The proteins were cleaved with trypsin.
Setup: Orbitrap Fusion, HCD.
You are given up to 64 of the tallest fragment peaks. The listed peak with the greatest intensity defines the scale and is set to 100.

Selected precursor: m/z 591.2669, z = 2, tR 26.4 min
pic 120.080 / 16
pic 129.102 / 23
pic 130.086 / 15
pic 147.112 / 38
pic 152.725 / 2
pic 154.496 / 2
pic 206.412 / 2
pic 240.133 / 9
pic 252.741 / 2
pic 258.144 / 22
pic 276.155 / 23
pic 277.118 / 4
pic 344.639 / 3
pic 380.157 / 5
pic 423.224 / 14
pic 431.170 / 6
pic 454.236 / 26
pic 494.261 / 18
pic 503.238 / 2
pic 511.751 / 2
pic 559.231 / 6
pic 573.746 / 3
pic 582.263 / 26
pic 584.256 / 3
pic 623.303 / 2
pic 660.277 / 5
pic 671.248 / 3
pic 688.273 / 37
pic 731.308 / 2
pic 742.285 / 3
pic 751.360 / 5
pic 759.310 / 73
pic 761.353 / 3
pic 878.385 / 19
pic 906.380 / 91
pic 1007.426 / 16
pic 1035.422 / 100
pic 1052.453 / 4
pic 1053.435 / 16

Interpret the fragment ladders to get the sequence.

The precursor at m/z 591.2669 with charge 2+ has a neutral mass of 1180.519 Da.

The y ions, taken from the C-terminus, build up from water plus a proton (19.018):
y1 147.112: +128.094 = K
y2 276.155: +129.043 = E
y3 423.224: +147.069 = F
y4 494.261: +71.037 = A
y5 623.303: +129.042 = E
y6 751.360: +128.057 = Q
Subtracting the last y ion from MH+: 430.17 = unidentified residues

b series from the N-terminal end, starting value H+ (1.007):
b? 431.170: +430.163 = unidentified residues
b? 559.231: +128.061 = Q
b? 688.273: +129.042 = E
b? 759.310: +71.037 = A
b? 906.380: +147.070 = F
b? 1035.422: +129.042 = E
From: last b ion; to: whole peptide (MH+ - H2O); difference: 128.09 = K

Putting the steps together: [gap 430.163]QEAFEK. This is not a full sequence.

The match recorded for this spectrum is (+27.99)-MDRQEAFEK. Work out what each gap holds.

430.163 = (+27.99)-MDR (calculated 430.163)
Total: 1180.518 Da calculated, 1180.519 Da from the precursor.

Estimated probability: 90%
Peak identities: 147.112 y1+; 276.155 y2+; 423.224 y3+; 494.261 y4+; 623.303 y5+; 751.360 y6+; 454.236 y7++; 511.751 y8++; 431.170 b3+; 559.231 b4+; 688.273 b5+; 344.639 b5++; 759.310 b6+; 380.157 b6++; 906.380 b7+; 1035.422 b8+; 129.102 y1-H2O+; 130.086 y1-NH3+; 258.144 y2-H2O+; 503.238 y8-NH3++; 671.248 b5-NH3+; 742.285 b6-NH3+; 660.277 a5+; 878.385 a7+; 1007.426 a8+; 582.263 precursor-H2O++; 277.118 int(FE); 120.080 imm. F